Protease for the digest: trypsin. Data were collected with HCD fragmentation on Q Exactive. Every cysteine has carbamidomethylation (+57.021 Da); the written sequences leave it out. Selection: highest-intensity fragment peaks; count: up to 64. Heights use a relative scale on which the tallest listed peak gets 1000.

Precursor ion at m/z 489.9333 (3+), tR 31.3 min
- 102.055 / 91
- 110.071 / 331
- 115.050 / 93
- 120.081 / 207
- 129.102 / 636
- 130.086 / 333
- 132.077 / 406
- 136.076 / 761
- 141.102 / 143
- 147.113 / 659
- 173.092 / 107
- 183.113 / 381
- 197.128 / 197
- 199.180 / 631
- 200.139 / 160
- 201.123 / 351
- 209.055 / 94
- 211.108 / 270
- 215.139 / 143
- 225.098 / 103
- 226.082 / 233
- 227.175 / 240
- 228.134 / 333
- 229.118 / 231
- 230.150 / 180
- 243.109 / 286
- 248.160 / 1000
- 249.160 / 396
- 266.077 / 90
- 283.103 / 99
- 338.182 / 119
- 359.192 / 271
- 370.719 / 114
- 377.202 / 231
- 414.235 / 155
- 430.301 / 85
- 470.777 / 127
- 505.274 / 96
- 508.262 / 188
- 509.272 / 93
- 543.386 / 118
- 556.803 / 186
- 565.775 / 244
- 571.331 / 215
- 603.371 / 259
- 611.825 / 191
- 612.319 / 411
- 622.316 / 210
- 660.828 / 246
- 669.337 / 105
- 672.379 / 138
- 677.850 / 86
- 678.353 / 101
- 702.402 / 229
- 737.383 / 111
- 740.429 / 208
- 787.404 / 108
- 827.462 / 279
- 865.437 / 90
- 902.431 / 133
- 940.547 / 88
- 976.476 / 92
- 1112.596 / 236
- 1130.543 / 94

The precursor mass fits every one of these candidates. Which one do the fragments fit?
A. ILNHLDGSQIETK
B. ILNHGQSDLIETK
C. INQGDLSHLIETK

C fits best. Series b and y, matched ions: 5 for A, 6 for B and 14 for C.

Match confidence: high, 99%
Matched peaks: 102.055 is Imm-E, 110.071 is Imm-H, 129.102 is y1-H2O, 130.086 is y1-NH3, 147.113 is y1, 183.113 is int LS-H2O, 199.180 is int LI-CO, 200.139 is a2, 201.123 is int LS, 211.108 is b2-NH3, 225.098 is int SH, 227.175 is int LI, 228.134 is b2, 229.118 is int DL, 230.150 is y2-H2O, 243.109 is int NQ, 248.160 is y2, 338.182 is b3-H2O, 359.192 is y3-H2O, 370.719 is y6++, 377.202 is y3, 414.235 is y7++, 470.777 is y8++, 556.803 is y10++, 603.371 is y5, 611.825 is y11-H2O++, 612.319 is y11-NH3++, 669.337 is y12-NH3++, 677.850 is y12++, 678.353 is y12++ M+1, 740.429 is y6, 827.462 is y7, 940.547 is y8, 1112.596 is y10